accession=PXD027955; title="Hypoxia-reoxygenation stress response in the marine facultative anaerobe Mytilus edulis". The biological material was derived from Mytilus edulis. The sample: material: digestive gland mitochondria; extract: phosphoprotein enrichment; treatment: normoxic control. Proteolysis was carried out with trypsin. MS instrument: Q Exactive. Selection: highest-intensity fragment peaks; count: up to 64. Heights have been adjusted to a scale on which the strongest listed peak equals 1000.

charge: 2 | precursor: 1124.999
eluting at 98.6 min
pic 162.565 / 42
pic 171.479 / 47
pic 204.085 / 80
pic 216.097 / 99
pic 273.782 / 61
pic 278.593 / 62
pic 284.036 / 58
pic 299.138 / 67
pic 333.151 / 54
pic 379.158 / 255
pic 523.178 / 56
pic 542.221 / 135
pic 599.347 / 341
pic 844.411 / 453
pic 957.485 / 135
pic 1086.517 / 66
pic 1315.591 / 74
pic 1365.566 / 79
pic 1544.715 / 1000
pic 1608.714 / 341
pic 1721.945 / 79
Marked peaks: 844.411 = y7, 957.485 = y8 +I, 1608.714 = y13, 216.097 = b2 +NT, 379.158 = b3 +Y, 542.221 = b4 +Y, 1544.715 = y13-CH4SO
Sequence: NTYYVPM[+15.9949]YDEIPENISER
Probability correct: 90%
Mods: oxidation on M7
Formula: C99H145N23O35S
Calculated monoisotopic mass: 2247.9994 Da
Explained intensity: 67%
Organism: Mytilus edulis
Residues whose order the peaks leave open: N1-T2, P6-E10, P12-R18